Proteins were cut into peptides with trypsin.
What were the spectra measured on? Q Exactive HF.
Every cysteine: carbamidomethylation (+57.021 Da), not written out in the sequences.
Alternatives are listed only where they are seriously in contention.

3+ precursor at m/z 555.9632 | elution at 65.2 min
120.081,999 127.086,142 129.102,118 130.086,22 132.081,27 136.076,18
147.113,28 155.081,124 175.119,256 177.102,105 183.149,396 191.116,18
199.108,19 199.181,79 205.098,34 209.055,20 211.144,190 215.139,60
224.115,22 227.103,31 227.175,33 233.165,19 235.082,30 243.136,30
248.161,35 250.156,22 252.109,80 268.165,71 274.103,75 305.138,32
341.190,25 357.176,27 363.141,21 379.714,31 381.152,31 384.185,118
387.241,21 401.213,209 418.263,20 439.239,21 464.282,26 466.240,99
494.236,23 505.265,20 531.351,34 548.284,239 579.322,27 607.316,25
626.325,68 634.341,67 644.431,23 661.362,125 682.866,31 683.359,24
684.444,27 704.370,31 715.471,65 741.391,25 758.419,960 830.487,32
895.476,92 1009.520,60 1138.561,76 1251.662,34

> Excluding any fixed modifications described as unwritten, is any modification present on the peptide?
Nope.

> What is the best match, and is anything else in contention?
FGPLLENHPIFPER (99%)

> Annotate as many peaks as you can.
y1 175.119; y3 401.213; y4 548.284; y5 661.362; y6 758.419; y6++ 379.714; y7 895.476; y8 1009.520; y8++ 505.265; y9 1138.561; y10 1251.662; y10++ 626.325; y11++ 682.866; b2 205.098; y3-NH3 384.185; y6-NH3 741.391; y7-H2O++ 439.239; a2 177.102; GP-CO internal 127.086; GP internal 155.081; PL-CO internal 183.149; PE-CO internal 199.108; LL-CO internal 199.181; PL internal 211.144; LE-CO internal 215.139; NH-CO internal 224.115; PE internal 227.103; LL internal 227.175; LE internal 243.136; NH internal 252.109; GPL internal 268.165; LEN internal 357.176; ENH-H2O internal 363.141; ENH internal 381.152; LENH internal 494.236; PLLENH internal 704.370; F immonium 120.081

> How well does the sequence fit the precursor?
A theoretical m/z of 555.9631 puts the error at +0.2 ppm.

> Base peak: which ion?
m/z 120.081 is assigned as F immonium, that is, the immonium ion of phenylalanine.

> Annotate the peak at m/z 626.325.
The ion y10++ accounts for m/z 626.325: the last 10 residues (LENHPIFPER), charge 2+.